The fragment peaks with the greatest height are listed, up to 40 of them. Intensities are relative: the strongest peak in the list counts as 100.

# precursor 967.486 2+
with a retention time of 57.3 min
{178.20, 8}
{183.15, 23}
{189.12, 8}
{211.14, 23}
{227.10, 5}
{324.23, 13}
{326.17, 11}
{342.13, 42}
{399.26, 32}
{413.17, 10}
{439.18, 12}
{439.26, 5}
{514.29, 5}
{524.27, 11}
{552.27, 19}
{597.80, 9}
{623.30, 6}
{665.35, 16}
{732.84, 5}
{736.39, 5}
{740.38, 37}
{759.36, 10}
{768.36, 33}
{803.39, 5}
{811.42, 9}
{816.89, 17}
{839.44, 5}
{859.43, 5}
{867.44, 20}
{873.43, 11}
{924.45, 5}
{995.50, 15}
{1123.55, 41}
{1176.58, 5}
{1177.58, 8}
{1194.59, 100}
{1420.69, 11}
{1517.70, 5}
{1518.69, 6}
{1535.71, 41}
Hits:
- APSVFEHVQQAPEDPILG [very high]
Calculated monoisotopic mass: 1932.9581 Da
Explained intensity: 92%
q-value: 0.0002
Neutral mass: 1932.957 Da
Residues the ladder does not order: A1-H7, P12-E13, L17-G18
Fragment ions: 1194.59 [b11], 342.13 [int(PED)], 1123.55 [b10], 1535.71 [b14], 740.38 [y7], 768.36 [b7], 399.26 [y4], 211.14 [int(PI)], 183.15 [int(PI-CO)], 867.44 [b8], 552.27 [int(PEDPI)], 816.89 [b15^2], 665.35 [int(PEDPIL)], 995.50 [b9], 324.23 [int(PIL)], 439.18 [int(PEDP)], 1420.69 [b13], 873.43 [b16^2], 326.17 [int(DPI)], 759.36 [b14-H2O^2], 413.17 [int(APED)], 811.42 [y8], 597.80 [b11^2], 1177.58 [b11-NH3], 189.12 [y2], 1518.69 [b14-NH3], 1517.70 [b14-H2O], 839.44 [a8], 1176.58 [b11-H2O], 514.29 [y5], 227.10 [int(PE)], 439.26 [int(DPIL)]

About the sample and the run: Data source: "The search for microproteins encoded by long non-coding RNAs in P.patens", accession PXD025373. The sample is from Physcomitrium patens. Sample details: material: gametophore; extract: endogenous peptides. The experiment did not involve protease digestion of the sample. Run on Q Exactive HF, fragmented with HCD.